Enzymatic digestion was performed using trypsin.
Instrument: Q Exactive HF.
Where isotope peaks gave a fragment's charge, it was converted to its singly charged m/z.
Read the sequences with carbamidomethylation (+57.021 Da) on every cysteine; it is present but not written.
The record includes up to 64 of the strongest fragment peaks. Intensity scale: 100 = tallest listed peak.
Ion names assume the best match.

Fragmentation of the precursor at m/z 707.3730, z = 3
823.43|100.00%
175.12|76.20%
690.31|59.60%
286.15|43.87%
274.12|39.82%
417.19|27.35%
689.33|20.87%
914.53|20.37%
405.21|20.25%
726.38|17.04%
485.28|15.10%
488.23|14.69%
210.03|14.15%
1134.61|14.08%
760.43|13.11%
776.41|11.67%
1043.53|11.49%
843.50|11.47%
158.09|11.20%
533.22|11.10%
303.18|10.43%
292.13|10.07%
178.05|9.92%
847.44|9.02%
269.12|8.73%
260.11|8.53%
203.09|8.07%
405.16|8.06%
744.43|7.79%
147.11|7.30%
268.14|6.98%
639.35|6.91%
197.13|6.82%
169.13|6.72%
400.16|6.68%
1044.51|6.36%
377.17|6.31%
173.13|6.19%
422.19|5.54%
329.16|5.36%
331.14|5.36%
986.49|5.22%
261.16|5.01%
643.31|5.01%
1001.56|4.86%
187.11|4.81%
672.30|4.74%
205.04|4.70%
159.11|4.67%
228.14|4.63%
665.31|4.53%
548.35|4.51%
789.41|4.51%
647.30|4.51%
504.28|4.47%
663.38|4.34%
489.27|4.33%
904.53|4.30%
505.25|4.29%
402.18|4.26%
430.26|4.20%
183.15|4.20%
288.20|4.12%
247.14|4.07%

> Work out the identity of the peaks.
y1	175.12
y2	288.20
y5	639.35
y6	726.38
y7	823.43
y8	986.49
y9	1043.53
b6	744.43
b7	843.50
b8	914.53
b10	1134.61
y1-17	158.09
b3-18^2	169.13
internal-AYG	292.13

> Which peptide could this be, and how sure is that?
KLIEPYVAYGYPSYSTIR (99%)

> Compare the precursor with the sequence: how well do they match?
The calculated m/z comes out at 707.3736, for an error of -0.9 ppm.

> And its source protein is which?
Large ribosomal subunit protein uL30A (RPL7A, P05737, Saccharomyces cerevisiae), residues 128 to 145 (not unique: other genes encoding it, 1).